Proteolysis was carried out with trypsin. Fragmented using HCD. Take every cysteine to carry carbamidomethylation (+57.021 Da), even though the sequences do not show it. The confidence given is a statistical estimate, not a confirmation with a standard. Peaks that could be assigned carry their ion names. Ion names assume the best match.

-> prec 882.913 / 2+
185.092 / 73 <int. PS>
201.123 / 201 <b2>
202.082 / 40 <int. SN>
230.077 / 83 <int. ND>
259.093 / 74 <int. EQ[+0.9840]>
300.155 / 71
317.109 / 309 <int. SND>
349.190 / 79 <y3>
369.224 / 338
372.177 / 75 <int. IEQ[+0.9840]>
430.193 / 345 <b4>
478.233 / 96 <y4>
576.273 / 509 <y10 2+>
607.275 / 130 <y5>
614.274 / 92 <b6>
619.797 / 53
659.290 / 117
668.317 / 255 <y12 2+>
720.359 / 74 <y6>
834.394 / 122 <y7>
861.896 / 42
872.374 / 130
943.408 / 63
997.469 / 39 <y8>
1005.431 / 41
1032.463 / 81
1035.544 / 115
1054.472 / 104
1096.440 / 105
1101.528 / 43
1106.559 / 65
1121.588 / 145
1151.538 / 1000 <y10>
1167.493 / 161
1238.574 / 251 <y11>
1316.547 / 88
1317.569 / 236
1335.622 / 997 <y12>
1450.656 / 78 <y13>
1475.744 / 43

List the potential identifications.
1) ISNDPSPGYNIEQ[+0.9840]MAK (confidence 0.99)

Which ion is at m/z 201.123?
Identity of m/z 201.123: b2 - the first 2 residues (IS), charge 1+.

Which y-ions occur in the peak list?
y3, y4, y5, y6, y7, y8, y10, y11, y12 and y13.

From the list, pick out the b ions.
b2, b4 and b6.

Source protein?
tRNA N6-adenosine threonylcarbamoyltransferase (OSGEP, Q9NPF4), residues 170 to 185.